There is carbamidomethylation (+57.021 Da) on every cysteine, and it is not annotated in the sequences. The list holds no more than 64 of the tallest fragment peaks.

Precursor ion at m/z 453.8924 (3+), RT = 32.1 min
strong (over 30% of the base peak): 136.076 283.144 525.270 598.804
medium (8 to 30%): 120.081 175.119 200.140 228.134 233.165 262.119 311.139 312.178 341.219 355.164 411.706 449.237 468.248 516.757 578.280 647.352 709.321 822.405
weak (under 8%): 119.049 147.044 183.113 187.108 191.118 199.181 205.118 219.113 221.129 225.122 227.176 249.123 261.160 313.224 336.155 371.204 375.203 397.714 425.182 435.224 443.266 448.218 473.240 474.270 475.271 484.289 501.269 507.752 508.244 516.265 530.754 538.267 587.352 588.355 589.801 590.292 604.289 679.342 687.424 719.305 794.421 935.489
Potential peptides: {"YFNLLMEHHR": "firm"}
Theoretical neutral mass: 1358.6554 Da; Precursor error: -0.0 ppm; Explained intensity: 85%; Residues whose order the peaks leave open: none
Labelled peaks: 120.081 is Imm-F | 136.076 is Imm-Y | 175.119 is y1 | 199.181 is int. LL-CO | 200.140 is int. NL-CO | 225.122 is y3 2+ | 227.176 is int. LL | 228.134 is int. NL | 262.119 is int. FN | 283.144 is a2 | 311.139 is b2 | 312.178 is y2 | 341.219 is int. NLL | 355.164 is y5 2+ | 375.203 is int. FNL | 411.706 is y6 2+ | 425.182 is b3 | 448.218 is parent-NH3 3+ | 449.237 is y3 | 468.248 is y7 2+ | 516.265 is y8-H2O 2+ | 516.757 is y8-NH3 2+ | 525.270 is y8 2+ | 538.267 is b4 | 578.280 is y4 | 589.801 is y9-H2O 2+ | 590.292 is y9-NH3 2+ | 598.804 is y9 2+ | 709.321 is y5 | 822.405 is y6 | 935.489 is y7

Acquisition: Sample conditions: run type: standard. Peptide fragmentation: HCD. Sample: chemically synthesised peptides.